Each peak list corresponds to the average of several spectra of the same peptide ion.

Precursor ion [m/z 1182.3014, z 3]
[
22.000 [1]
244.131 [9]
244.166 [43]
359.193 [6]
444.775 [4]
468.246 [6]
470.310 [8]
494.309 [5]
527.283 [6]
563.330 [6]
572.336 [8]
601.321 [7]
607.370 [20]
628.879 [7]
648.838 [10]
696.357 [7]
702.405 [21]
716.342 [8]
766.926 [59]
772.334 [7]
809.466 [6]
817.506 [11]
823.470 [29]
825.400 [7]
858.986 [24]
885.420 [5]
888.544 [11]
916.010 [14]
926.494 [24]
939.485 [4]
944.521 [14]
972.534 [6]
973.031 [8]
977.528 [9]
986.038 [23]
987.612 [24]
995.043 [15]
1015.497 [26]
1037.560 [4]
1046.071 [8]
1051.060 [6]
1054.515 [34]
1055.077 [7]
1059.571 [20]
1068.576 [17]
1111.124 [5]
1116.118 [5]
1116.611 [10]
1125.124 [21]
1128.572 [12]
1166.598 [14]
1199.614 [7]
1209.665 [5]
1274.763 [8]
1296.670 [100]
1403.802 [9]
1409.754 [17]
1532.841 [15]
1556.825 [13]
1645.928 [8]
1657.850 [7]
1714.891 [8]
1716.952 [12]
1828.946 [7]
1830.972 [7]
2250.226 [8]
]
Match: SLLRHPLAVSSLEELANGTFLPAIGEIDELDPK
P(correct): 99%
Mods: none
Monoisotopic mass: 3543.8825 Da
Share of listed intensity explained: 77%
Source protein: 2-oxoglutarate dehydrogenase E1 component (sucA, P0AFG3)
Residues: 780-812
Protein's organism: Escherichia coli
Identified fragments:
244.166	y2
359.193	y3
444.775	b8 2+
468.246	int(PAIGE)
470.310	b4
494.309	b9 2+
572.336	b11-H2O 2+
601.321	y5
607.370	b5
628.879	b12-H2O 2+
648.838	y12 2+
702.405	b13 2+
716.342	y6
766.926	b14 2+
817.506	b7
823.470	b15 2+
858.986	b16 2+
888.544	b8
916.010	b17 2+
944.521	b18 2+
986.038	b19-H2O 2+
987.612	b9
995.043	b19 2+
1015.497	y9
1059.571	b20-H2O 2+
1068.576	b20 2+
1116.118	b21-H2O 2+
1116.611	b21-NH3 2+
1125.124	b21 2+
1128.572	y10
1199.614	y11
1274.763	b12
1296.670	y12
1403.802	b13
1409.754	y13
1532.841	b14
1556.825	y14
1645.928	b15
1714.891	y16
1716.952	b16
1828.946	y17

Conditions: Organism(s): Escherichia coli. The data were collected using HCD fragmentation.